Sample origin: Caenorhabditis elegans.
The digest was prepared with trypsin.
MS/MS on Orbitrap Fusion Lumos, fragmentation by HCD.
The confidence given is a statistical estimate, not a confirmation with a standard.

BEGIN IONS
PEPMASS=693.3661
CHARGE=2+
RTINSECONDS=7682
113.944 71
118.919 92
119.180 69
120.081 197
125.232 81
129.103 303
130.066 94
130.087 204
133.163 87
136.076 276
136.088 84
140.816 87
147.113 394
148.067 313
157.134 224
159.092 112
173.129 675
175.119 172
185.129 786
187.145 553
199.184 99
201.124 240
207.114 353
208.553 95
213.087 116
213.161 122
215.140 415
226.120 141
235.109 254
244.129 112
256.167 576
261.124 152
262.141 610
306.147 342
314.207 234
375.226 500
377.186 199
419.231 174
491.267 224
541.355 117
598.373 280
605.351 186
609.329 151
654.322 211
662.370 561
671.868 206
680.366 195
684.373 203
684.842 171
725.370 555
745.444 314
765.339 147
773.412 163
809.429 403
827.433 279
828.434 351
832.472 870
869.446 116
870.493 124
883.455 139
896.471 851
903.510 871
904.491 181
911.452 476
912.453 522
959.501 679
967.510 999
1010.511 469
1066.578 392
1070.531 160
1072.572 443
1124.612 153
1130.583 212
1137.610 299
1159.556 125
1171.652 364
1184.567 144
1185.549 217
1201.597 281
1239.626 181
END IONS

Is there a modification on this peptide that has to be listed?
Yep: oxidation on M12.

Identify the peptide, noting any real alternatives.
LAAYASFGGLLM[+15.9949]R (prob. 0.99)

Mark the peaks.
175.119,y1
605.351,y5
662.370,y6
896.471,y8
967.510,y9
1130.583,y10
1201.597,y11
185.129,b2
256.167,b3
419.231,b4
598.373,y6-CH4SO
745.444,y7-CH4SO
832.472,y8-CH4SO
903.510,y9-CH4SO
1066.578,y10-CH4SO
1137.610,y11-CH4SO
157.134,a2
306.147,AAY internal
377.186,AAYA internal
120.081,imm F
136.076,imm Y

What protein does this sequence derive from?
Probable DNA-directed RNA polymerases I, II, and III subunit RPABC3 (rpb-8, Q19826), residues 110 to 122.

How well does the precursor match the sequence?
Referenced to the computed m/z of 693.3659, the error is +0.2 ppm.

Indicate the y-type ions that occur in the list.
y1, y5, y6, y8, y9, y10 and y11.